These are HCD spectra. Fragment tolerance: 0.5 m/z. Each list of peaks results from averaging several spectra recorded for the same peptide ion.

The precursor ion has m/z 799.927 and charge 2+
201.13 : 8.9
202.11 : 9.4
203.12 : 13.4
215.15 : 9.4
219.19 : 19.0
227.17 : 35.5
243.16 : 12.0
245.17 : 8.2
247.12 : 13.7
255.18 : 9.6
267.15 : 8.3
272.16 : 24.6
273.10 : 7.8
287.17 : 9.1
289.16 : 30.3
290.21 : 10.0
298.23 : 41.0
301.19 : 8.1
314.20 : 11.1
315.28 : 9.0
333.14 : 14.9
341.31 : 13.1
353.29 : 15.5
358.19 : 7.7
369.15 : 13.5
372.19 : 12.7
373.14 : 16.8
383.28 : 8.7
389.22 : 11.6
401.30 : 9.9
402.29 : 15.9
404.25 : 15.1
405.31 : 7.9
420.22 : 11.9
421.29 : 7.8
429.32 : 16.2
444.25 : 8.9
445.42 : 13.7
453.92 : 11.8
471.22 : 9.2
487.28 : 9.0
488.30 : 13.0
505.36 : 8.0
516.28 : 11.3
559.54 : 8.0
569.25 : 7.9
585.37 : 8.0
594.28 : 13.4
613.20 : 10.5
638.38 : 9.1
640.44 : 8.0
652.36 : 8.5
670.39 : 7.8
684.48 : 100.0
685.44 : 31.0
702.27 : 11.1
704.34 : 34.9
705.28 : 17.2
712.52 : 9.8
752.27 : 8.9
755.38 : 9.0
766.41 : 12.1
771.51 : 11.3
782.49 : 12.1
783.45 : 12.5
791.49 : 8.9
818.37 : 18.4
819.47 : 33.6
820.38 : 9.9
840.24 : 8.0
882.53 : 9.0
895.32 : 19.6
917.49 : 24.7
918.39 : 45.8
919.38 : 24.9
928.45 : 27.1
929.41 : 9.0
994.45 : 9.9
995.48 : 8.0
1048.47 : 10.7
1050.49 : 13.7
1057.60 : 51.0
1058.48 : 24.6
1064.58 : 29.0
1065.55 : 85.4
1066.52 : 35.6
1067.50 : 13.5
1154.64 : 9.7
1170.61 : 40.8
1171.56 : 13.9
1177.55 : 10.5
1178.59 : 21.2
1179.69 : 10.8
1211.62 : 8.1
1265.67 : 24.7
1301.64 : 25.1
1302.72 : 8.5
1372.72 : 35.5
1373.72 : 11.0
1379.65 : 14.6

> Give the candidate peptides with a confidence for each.
LLAMLEEDPTLTPR, 99%

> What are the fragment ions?
227.17 b2, 255.18 y2-NH3, 272.16 y2, 298.23 b3, 373.14 y3, 401.30 a4, 429.32 b4, 569.25 y5-H2O, 684.48 y6, 685.44 y6+i, 782.49 b7-H2O or y7-NH3, 928.45 y8, 929.41 y8+i, 994.45 b9-H2O, 995.48 b9-H2O+i, 1057.60 y9, 1058.48 y9+i, 1170.61 y10, 1171.56 y10+i, 1301.64 y11, 1302.72 y11+i, 1372.72 y12, 1373.72 y12+i

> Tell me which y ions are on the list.
y2, y3, y6, y8, y9, y10, y11 and y12.

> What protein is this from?
RecBCD enzyme subunit RecC (recC, P07648), residues 393 to 406.